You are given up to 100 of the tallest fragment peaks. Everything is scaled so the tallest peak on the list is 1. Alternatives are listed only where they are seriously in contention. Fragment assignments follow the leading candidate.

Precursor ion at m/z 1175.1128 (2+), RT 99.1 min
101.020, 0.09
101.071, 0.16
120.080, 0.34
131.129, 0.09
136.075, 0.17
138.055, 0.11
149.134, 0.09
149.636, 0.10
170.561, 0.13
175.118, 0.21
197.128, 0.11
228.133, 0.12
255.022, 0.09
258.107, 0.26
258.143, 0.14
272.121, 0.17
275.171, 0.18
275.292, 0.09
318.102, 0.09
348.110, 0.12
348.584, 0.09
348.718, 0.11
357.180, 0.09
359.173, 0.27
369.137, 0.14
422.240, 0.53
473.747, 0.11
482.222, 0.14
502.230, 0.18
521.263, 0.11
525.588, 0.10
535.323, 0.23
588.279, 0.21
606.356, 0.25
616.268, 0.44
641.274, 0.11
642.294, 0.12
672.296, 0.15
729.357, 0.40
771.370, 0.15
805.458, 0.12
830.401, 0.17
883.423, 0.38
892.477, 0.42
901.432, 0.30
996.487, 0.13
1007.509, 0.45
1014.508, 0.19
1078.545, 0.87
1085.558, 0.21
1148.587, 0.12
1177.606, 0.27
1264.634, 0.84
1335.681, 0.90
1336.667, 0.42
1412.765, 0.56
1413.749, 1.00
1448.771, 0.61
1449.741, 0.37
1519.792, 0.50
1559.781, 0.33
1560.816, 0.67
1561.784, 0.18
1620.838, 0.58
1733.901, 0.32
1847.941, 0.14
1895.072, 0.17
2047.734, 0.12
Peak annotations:
1335.681: y13+
1078.545: y10+
1264.634: y12+
1448.771: y14+
1620.838: y16+
422.240: y3+
1519.792: y15+
1007.509: y9+
616.268: b6+
892.477: y8+
729.357: b7+
883.423: b9-H2O+
120.080: imm. F
1733.901: y17+
901.432: b9+
1177.606: y11+
359.173: b3+
258.107: internal QE
606.356: y5+
535.323: y4+
1085.558: b11+
588.279: a6+
1014.508: b10+
275.171: y2+
830.401: b8+
101.071: imm. Q
258.143: y2-NH3+
805.458: y7+
228.133: internal VQ
Interpretation: MVQEGALTALASVADSAQALFQK
Certainty: confident, 99%
Modified residues: none
Elemental formula: C102H169N27O34S
Theoretical neutral mass: 2348.2046 Da
Mass error: +2.7 ppm
Bond coverage: 16 of 22
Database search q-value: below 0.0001
From protein: TOG domain-containing protein (AXG93_1440s1130, A0A176W1X6)
Location: 519-541
Order not fixed by the main ion series: M1-Q3, E4-A6, A17-Q18, Q22-K23

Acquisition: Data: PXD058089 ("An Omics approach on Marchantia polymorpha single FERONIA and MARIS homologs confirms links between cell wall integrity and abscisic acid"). This sample is of Marchantia polymorpha origin. Recorded for this sample: run type: fraction series; material: thallus with rhizoids; pooled conditions: Tak-1, Tak-2, Mpfer-1, Mpmri-1; extract: strong cation exchange fractionation; fraction: SCX fraction 8. Cleavage enzyme: trypsin. Data were collected with HCD fragmentation on Q Exactive Plus.